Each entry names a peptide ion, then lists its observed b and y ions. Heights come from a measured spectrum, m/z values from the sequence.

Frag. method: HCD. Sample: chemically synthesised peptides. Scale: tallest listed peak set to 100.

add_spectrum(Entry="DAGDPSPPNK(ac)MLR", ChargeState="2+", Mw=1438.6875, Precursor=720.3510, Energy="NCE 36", peak_mz=[175.119, 187.071, 244.093, 288.203, 359.120, 400.726, 419.243, 449.252, 456.173, 543.205, 589.349, 703.392, 800.445, 897.497, 984.530, 1081.582], ab=[5, 25, 9, 1, 9, 21, 2, 100, 1, 1, 2, 6, 34, 77, 20, 63], ion=["y1", "b2", "b3", "y2", "b4", "y6^2", "y3", "y7^2", "b5", "b6", "y4", "y5", "y6", "y7", "y8", "y9"])

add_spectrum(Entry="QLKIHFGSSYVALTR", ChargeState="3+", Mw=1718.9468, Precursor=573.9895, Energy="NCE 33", peak_mz=[175.119, 242.150, 276.167, 280.182, 389.251, 460.288, 477.256, 559.356, 581.306, 619.320, 620.388, 666.359, 675.862, 722.420, 722.901, 739.909, 796.451, 809.452, 896.484, 953.505, 1100.573], ab=[22, 9, 11, 3, 24, 100, 6, 61, 2, 16, 5, 2, 3, 48, 23, 18, 5, 24, 21, 49, 18], ion=["y1", "b2", "y2", "y5^2", "y3", "y4", "y9^2", "y5", "b10^2", "y11^2", "b5", "b12^2", "y12^2", "y6", "b13^2", "y13^2", "y14^2", "y7", "y8", "y9", "y10"])

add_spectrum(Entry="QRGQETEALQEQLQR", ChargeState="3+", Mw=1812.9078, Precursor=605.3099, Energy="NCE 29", peak_mz=[175.119, 303.178, 350.672, 401.214, 415.194, 416.262, 450.712, 457.756, 470.247, 507.254, 544.320, 571.283, 599.290, 635.805, 673.363, 700.337, 801.421, 829.380, 900.417, 914.505, 985.543, 1013.501], ab=[23, 30, 5, 6, 33, 28, 45, 10, 4, 11, 46, 10, 25, 5, 85, 15, 100, 40, 75, 26, 20, 35], ion=["y1", "y2", "b6^2", "y6^2", "b7^2", "y3", "b8^2", "y7^2", "b4", "b9^2", "y4", "b10^2", "b5", "b11^2", "y5", "b6", "y6", "b7", "b8", "y7", "y8", "b9"])

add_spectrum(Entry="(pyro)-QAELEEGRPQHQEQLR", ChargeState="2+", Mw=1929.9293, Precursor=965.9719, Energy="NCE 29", peak_mz=[175.119, 288.203, 312.119, 416.262, 425.203, 545.304, 596.321, 624.831, 673.363, 689.353, 753.874, 758.345, 810.422, 822.374, 878.916, 896.411, 1035.533, 1121.522, 1258.581, 1386.640, 1515.682, 1756.825], ab=[37, 7, 4, 28, 5, 4, 6, 100, 8, 83, 4, 7, 56, 19, 8, 43, 67, 6, 5, 4, 17, 10], ion=["y1", "y2", "b3", "y3", "b4", "y4", "y9^2", "y10^2", "y5", "y11^2", "y12^2", "b13^2", "y6", "b14^2", "b15^2", "b8", "y8", "b10", "b11", "b12", "b13", "b15"])

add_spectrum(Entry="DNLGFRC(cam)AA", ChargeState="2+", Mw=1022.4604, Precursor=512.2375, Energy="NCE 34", peak_mz=[161.092, 230.077, 321.123, 343.161, 397.703, 400.183, 477.224, 624.292, 681.314, 703.352, 794.398, 863.383], ab=[3, 69, 3, 3, 3, 2, 13, 24, 100, 2, 27, 1], ion=["y2", "b2", "y3", "b3", "y7^2", "b4", "y4", "y5", "y6", "b6", "y7", "b7"])

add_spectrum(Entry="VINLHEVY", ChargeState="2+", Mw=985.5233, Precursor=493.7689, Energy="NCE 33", peak_mz=[182.081, 213.160, 281.150, 327.203, 353.698, 440.287, 444.235, 547.251, 577.346, 660.335, 706.388, 774.378, 805.457, 887.462], ab=[81, 55, 6, 20, 14, 8, 3, 67, 19, 15, 100, 70, 18, 29], ion=["y1", "b2", "y2", "b3", "b6^2", "b4", "y7^2", "y4", "b5", "y5", "b6", "y6", "b7", "y7"])

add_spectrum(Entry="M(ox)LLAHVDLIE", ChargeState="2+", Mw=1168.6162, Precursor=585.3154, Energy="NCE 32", peak_mz=[148.060, 261.145, 374.211, 398.705, 455.247, 582.307, 681.375, 725.383, 796.402, 909.486, 1022.588], ab=[49, 17, 5, 42, 11, 13, 10, 5, 67, 100, 14], ion=["y1", "y2", "b3", "b7^2", "b8^2", "b5", "b6", "y6", "b7", "b8", "y9"])

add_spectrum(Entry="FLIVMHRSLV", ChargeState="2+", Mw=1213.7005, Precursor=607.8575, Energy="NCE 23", peak_mz=[261.160, 374.244, 421.239, 449.260, 473.312, 474.303, 477.781, 492.776, 534.323, 549.318, 604.353, 611.362, 741.412, 742.403, 841.471, 954.555], ab=[83, 51, 18, 6, 20, 22, 100, 16, 26, 63, 7, 50, 9, 81, 92, 62], ion=["b2", "b3", "y7^2", "b7^2", "b4", "y4", "y8^2", "b8^2", "y9^2", "b9^2", "b5", "y5", "b6", "y6", "y7", "y8"])

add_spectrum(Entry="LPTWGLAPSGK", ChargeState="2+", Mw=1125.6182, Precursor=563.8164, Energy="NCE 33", peak_mz=[147.113, 204.134, 211.144, 291.166, 312.192, 388.219, 408.224, 458.748, 459.256, 498.271, 507.274, 572.340, 629.362, 739.414, 815.441, 836.466, 916.489, 1013.541], ab=[17, 12, 24, 7, 12, 100, 9, 4, 36, 8, 74, 12, 88, 7, 88, 8, 77, 18], ion=["y1", "y2", "b2", "y3", "b3", "y4", "y8^2", "y9^2", "y5", "b4", "y10^2", "y6", "y7", "b7", "y8", "b8", "y9", "y10"])

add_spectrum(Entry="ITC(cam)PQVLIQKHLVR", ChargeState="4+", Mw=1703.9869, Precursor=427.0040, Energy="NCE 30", peak_mz=[175.119, 215.139, 262.669, 274.187, 326.716, 336.222, 375.170, 387.271, 390.746, 444.282, 447.288, 472.222, 497.626, 503.830, 524.330, 553.364, 600.281, 617.393, 652.425, 665.919, 699.349, 780.484, 893.568, 1006.652, 1105.720, 1233.779], ab=[34, 14, 21, 13, 8, 4, 26, 34, 20, 46, 61, 4, 16, 81, 85, 47, 23, 16, 57, 100, 10, 62, 24, 18, 12, 1], ion=["y1", "b2", "y4^2", "y2", "y5^2", "y8^3", "b3", "y3", "y6^2", "y11^3", "y7^2", "b4", "y12^3", "y8^2", "y4", "y9^2", "b5", "y10^2", "y5", "y11^2", "b6", "y6", "y7", "y8", "y9", "y10"])

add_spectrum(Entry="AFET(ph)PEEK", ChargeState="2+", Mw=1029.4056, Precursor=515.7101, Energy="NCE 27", peak_mz=[147.113, 219.113, 276.155, 348.155, 405.198, 406.657, 480.192, 502.251, 683.265, 812.307, 959.376], ab=[8, 61, 14, 5, 2, 4, 59, 67, 20, 100, 14], ion=["y1", "b2", "y2", "b3", "y3", "y6^2", "y7^2", "y4", "y5", "y6", "y7"])

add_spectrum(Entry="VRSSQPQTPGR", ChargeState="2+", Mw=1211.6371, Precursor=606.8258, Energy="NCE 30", peak_mz=[175.119, 256.177, 329.193, 343.209, 430.241, 557.292, 558.299, 655.352, 783.411, 870.443, 884.458, 957.475, 1038.533], ab=[32, 23, 48, 7, 30, 8, 67, 100, 28, 21, 69, 88, 37], ion=["y1", "b2", "y3", "b3", "y4", "y10^2", "y5", "y6", "y7", "y8", "b8", "y9", "b10"])

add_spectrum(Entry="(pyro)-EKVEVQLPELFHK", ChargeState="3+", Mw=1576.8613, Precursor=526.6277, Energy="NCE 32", peak_mz=[147.113, 240.134, 284.172, 339.203, 348.190, 385.713, 431.240, 442.255, 468.245, 544.324, 567.314, 673.367, 695.372, 770.420, 808.456, 883.504, 1034.552], ab=[9, 10, 25, 11, 8, 59, 13, 6, 19, 17, 37, 15, 44, 100, 9, 9, 2], ion=["y1", "b2", "y2", "b3", "b6^2", "y6^2", "y3", "y7^2", "b4", "y4", "b5", "y5", "b6", "y6", "b7", "y7", "b9"])

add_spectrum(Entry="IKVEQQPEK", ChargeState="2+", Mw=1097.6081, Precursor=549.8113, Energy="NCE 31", peak_mz=[147.113, 242.186, 276.155, 341.255, 373.208, 470.297, 493.269, 501.267, 629.325, 726.414, 758.368, 857.436, 952.510, 985.531], ab=[6, 18, 1, 8, 27, 1, 49, 3, 8, 5, 27, 100, 3, 7], ion=["y1", "b2", "y2", "b3", "y3", "b4", "y8^2", "y4", "y5", "b6", "y6", "y7", "b8", "y8"])